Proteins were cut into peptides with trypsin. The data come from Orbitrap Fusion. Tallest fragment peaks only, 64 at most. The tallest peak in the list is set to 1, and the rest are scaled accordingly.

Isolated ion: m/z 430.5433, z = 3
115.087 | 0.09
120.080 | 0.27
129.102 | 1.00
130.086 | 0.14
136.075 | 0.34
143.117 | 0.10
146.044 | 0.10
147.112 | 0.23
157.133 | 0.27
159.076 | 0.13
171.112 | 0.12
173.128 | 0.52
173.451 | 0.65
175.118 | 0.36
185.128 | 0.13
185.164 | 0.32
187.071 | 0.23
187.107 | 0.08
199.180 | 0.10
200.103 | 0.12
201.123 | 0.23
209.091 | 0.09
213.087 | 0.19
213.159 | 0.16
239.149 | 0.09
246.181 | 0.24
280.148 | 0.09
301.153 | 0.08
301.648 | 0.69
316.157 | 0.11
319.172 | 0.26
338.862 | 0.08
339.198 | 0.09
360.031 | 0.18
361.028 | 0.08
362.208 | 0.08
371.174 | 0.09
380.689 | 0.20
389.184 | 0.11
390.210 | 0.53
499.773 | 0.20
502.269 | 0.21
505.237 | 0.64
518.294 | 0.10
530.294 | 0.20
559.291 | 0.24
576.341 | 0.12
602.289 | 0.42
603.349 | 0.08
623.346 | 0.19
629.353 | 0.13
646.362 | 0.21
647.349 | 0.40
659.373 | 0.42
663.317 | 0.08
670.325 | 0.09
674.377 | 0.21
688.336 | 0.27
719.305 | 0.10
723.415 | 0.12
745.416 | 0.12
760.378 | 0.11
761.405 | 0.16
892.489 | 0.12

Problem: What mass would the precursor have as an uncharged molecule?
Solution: 1288.608 Da [(m/z − 1.00728) × 3].

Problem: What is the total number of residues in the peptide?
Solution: 12 residues.

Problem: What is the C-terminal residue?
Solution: That is arginine (R).

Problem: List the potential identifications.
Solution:
1. KMELGEPDASGR (prob. 99%)

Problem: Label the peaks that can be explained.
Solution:
y6++ 301.648
y5 505.237
y4 390.210
y6 602.289
y1 175.118
b6 688.336
y3 319.172
b5 559.291
b4 502.269
b3 389.184
b5++ 280.148
b6-H2O 670.325
b3-H2O 371.174
y9+++ 301.153